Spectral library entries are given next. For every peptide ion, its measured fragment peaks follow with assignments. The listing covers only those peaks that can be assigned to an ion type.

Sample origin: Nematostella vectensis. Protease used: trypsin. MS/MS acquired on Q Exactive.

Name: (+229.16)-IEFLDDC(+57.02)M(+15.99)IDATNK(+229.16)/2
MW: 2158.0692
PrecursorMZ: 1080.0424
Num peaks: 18
120.0807 12 immonium F
230.1695 100 cleaved tag
315.2587 13 a1
343.2535 13 b1
376.2749 29 y1
390.2007 18 internal EFL
472.2962 25 b2
490.3171 8 y2
591.3640 16 y3
619.3626 12 b3
662.4014 25 y4
732.4458 8 b4
777.4256 9 y5
847.4738 14 b5
962.4992 14 b6
1122.5204 6 b7
1133.5751 7 y8-CH4SO
1433.6716 11 b10-CH4SO
Estimated confidence: 0.99

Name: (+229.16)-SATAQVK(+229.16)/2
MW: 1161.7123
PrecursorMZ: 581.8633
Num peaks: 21
230.1694 100 cleaved tag
289.2062 12 a1
317.2011 25 b1
360.2432 11 a2
376.2746 51 y1
388.2379 19 b2
461.2913 4 a3
475.3430 22 y2
489.2856 22 b3
532.3282 5 a4
542.3121 3 b4-H2O
560.3223 21 b4
586.3754 5 y3-NH3
603.4009 14 y3
660.3854 8 a5
674.4374 19 y4
688.3807 41 b5
759.4561 4 a6
775.4850 17 y5
787.4487 23 b6
846.5239 16 y6
Estimated confidence: 0.99

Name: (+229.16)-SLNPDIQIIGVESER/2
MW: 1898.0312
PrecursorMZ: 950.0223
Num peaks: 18
175.1180 65 y1
230.1692 100 cleaved tag
289.2059 21 a1
317.2006 72 b1
391.1918 23 y3
402.2896 21 a2
430.2841 42 b2
516.3314 21 a3
544.3270 74 b3
676.3217 18 y6
756.4052 53 b5
789.4030 12 y7
869.4890 19 b6
997.5493 26 b7
1030.5481 12 y9
1110.6340 13 b8
1143.6317 39 y10
1355.7076 28 y12
Estimated confidence: 0.99

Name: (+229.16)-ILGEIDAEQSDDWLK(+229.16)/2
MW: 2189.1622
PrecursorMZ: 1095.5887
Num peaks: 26
159.0911 10 immonium W
230.1694 100 cleaved tag
315.2581 31 a1
343.2529 53 b1
376.2744 53 y1
456.3369 24 b2
489.3583 17 y2
513.3576 11 b3
614.4053 9 a4
642.4003 32 b4
675.4363 40 y3
727.4899 3 a5
755.4837 11 b5
790.4626 16 y4
870.5098 32 b6
905.4901 4 y5
941.5485 9 b7
992.5219 7 y6
1070.5889 10 b8
1120.5829 4 y7
1198.6459 4 b9
1249.6183 4 y8
1320.6558 9 y9
1400.7059 5 b11
1435.6868 5 y10
1515.7336 10 b12
Estimated confidence: 0.99

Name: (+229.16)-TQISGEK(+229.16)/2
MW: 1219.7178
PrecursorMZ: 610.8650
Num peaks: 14
230.1692 100 cleaved tag
303.2216 6 a1
331.2164 19 b1
376.2741 43 y1
459.2747 11 b2
544.3639 4 a3
562.3384 6 y3
572.3593 6 b3
649.3687 15 y4
716.4130 4 b5
762.4542 7 y5
817.4586 6 a6
845.4509 17 b6
890.5125 6 y6
Estimated confidence: 0.99